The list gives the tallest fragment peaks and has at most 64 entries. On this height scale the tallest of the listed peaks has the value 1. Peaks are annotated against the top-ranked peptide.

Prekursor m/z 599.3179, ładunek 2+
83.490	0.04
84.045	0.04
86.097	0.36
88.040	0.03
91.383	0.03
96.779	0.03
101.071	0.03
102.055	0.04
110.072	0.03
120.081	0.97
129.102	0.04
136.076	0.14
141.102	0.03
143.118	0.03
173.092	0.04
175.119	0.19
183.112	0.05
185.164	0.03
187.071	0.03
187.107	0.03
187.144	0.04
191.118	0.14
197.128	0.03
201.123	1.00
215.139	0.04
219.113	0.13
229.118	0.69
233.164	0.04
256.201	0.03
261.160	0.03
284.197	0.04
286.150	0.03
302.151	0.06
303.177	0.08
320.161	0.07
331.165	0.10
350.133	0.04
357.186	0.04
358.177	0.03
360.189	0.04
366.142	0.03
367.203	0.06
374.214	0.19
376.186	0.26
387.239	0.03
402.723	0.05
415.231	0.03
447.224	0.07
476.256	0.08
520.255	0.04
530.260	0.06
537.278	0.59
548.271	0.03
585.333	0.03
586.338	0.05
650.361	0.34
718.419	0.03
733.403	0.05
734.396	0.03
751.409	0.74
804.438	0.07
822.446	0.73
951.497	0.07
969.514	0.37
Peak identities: 84.045 (imm. Q-17); 86.097 (imm. L/I); 88.040 (a1); 101.071 (imm. Q); 120.081 (imm. F); 136.076 (imm. Y); 173.092 (int AT); 175.119 (y1); 187.144 (int TL-28); 191.118 (int FA-28); 197.128 (int TL-18); 201.123 (a2); 215.139 (int TL); 219.113 (int FA); 229.118 (b2); 233.164 (int LF-28); 261.160 (int LF); 286.150 (y2-17); 302.151 (int FAT-18); 303.177 (y2); 320.161 (int FAT); 357.186 (y3-17); 358.177 (b3-18); 367.203 (y6-18^2); 374.214 (y3); 376.186 (b3); 402.723 (y7-18^2); 447.224 (b4); 476.256 (y8-18^2); 520.255 (y4-17); 530.260 (b5-18); 537.278 (y4); 548.271 (b5); 650.361 (y5); 733.403 (y6-18); 734.396 (y6-18 iso1); 751.409 (y6); 804.438 (y7-18); 822.446 (y7); 951.497 (y8-18); 969.514 (y8)
Call: DLFATLYAQR, 99%
Formula: C55H84N14O16; Theoretical neutral mass: 1196.6190 Da; Matched intensity: 90%; Observed mass: 1196.621 Da; Order not shown by the fragments: D1-L2

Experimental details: Peptides were produced with trypsin as the protease. Fragment spectra were generated by HCD and measured on Q Exactive.